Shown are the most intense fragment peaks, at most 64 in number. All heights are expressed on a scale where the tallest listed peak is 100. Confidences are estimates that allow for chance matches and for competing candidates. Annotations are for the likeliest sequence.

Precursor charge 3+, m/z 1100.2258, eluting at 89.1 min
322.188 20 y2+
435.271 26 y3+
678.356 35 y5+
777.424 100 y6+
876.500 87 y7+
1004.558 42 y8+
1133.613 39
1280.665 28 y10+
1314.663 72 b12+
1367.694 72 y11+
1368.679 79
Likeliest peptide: AFSDLTSQLHITPGTAYQSFEQVVNELFR
Certainty: highly likely, 90%
Alternatives: none
Modifications: none
Formula: C149H224N38O47
Precursor mass error: +7.6 ppm
Intensity explained: 80%
Cleavages seen: 9 of 28
Measured neutral mass: 3297.656 Da
Order not fixed by the main ion series: A1-T12, P13-Q18, F20-E21, N25-E26, F28-R29

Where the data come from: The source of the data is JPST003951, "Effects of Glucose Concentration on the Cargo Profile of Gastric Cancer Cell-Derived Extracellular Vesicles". Sample organism: Mus musculus. Recorded for this sample: strain: GAN-KP gastric cancer cells; material: extracellular vesicles from conditioned medium. Enzyme used for proteolysis: trypsin. Mass spectrometer: Q Exactive.